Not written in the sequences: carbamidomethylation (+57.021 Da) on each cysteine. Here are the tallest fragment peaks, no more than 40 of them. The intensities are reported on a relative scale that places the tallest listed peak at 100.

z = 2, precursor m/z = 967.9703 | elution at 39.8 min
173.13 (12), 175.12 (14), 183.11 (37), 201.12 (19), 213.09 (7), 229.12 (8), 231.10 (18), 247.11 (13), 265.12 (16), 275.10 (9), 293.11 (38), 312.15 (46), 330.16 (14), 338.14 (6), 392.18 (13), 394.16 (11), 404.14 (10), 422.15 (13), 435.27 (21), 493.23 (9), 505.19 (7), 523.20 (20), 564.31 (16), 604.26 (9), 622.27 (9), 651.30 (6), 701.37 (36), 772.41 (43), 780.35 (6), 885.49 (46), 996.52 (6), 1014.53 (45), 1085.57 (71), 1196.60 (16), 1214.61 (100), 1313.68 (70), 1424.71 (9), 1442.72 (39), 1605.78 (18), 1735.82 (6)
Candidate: VTEYEVEAELAHEFIR (secure)
Chemical formula: C87H131N21O29; Calculated mass: 1933.9422 Da; Error: -8.3 ppm; Explained intensity: 96%; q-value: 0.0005; Protein's organism: Flavobacterium johnsoniae; Peptide ends: one end was not made by the enzyme
Interpreted peaks: y1 at 175.12; y3 at 435.27; y4 at 564.31; y5 at 701.37; y6 at 772.41; y7 at 885.49; y8 at 1014.53; y9 at 1085.57; y10 at 1214.61; y11 at 1313.68; y12 at 1442.72; y13 at 1605.78; b2 at 201.12; b3 at 330.16; b4 at 493.23; b5 at 622.27; y8-H2O at 996.52; y10-H2O at 1196.60; y12-H2O at 1424.71; b2-H2O at 183.11; b3-H2O at 312.15; b5-H2O at 604.26; a2 at 173.13; internal TE-H2O at 213.09; internal EV at 229.12; internal TE at 231.10; internal EY-CO at 265.12; internal EY-H2O at 275.10; internal EY at 293.11; internal AHE at 338.14; internal YEV at 392.18; internal TEY at 394.16; internal EYE-H2O at 404.14; internal EYE at 422.15; internal TEYE at 523.20

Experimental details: The sample comes from Flavobacterium johnsoniae UW101. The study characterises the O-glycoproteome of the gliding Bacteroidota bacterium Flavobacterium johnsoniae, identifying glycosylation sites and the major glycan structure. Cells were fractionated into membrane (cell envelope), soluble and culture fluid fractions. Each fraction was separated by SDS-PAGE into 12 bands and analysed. Sample conditions: strain: UW101; material: soluble fraction; extract: SDS-PAGE gel bands, trypsin digest. The protease used was trypsin. Mass spectrometer used: Orbitrap Fusion Lumos.